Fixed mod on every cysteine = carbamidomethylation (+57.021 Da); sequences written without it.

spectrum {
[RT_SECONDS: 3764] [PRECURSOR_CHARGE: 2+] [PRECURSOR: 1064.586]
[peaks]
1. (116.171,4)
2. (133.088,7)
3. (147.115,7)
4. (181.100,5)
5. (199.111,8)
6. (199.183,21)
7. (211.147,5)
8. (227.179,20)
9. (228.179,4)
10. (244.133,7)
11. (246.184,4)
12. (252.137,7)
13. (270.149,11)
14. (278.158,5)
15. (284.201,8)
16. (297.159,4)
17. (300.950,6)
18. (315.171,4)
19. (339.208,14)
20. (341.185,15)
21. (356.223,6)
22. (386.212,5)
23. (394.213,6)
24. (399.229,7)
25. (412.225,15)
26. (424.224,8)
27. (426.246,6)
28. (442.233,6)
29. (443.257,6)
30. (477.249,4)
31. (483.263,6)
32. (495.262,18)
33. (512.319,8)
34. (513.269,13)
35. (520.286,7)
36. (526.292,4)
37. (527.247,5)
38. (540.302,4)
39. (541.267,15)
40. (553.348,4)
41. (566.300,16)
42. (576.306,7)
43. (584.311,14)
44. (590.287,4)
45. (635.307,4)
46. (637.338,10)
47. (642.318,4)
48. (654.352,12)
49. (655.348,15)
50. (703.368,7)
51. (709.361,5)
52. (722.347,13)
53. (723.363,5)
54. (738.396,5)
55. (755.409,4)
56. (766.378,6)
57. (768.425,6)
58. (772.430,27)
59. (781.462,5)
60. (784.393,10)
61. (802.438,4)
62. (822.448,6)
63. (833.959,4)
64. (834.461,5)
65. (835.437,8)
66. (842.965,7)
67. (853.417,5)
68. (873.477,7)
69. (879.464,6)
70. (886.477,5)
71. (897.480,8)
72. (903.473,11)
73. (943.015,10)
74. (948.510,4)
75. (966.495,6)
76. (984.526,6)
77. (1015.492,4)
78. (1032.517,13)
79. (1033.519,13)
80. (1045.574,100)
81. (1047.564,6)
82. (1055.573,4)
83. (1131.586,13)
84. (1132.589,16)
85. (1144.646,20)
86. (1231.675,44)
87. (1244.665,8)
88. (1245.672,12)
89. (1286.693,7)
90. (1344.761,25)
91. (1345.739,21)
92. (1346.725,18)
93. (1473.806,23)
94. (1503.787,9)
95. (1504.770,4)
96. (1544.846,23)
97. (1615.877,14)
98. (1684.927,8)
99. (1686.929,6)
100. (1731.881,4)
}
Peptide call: AATPTAAAELSVPLLADELM[Oxidation]K
Reliability: good
Modified residues: oxidation on M20
Calculated mass: 2127.1133 Da
Explained intensity: 53%
Cleavages seen: 14 of 20
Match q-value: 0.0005
From protein: Exodeoxyribonuclease 7 large subunit (xseA, A0A2R8A1P5)
Protein's organism: Carnobacterium divergens
Measured neutral mass: 2127.157 Da
Residues whose order the peaks leave open: A1-T3, A16-M20
Explained peaks:
147.115	y1
722.347	y6
835.437	y7
948.510	y8
1045.574	y9
1144.646	y10
1231.675	y11
1344.761	y12
1473.806	y13
1544.846	y14
1615.877	y15
1686.929	y16
943.015	y18 2+
244.133	b3
341.185	b4
442.233	b5
513.269	b6
584.311	b7
655.348	b8
784.393	b9
897.480	b10
984.526	y19-H2O 2+
424.224	b5-H2O
495.262	b6-H2O
566.300	b7-H2O
637.338	b8-H2O
766.378	b9-H2O
879.464	b10-H2O
966.495	b11-H2O
1055.573	p-H2O 2+
181.100	int TP-H2O
199.111	int TP
211.147	int PL
252.137	int ATP-H2O
270.149	int ATP
315.171	int TAAA
412.225	int PTAAA
541.267	int PTAAAE
Probably co-isolated: IIESPLQTLVEMPVNTDVK [z=2] - b2 227.179, y2 246.184, b3 356.223, b4 443.257, y5 576.306, y7 772.430, y8 903.473, y9 1032.517, y10 1131.586, y11 1244.665

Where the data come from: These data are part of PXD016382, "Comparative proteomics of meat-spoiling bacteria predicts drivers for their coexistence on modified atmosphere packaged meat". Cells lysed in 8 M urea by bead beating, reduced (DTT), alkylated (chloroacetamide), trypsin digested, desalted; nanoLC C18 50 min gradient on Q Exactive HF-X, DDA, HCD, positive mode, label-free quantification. Conditions of this sample: material: bacterial cells; medium: meat simulation medium; time: exponential growth phase. Digestion of the proteins employed trypsin. Instrument = Q Exactive HF-X; fragmentation = HCD.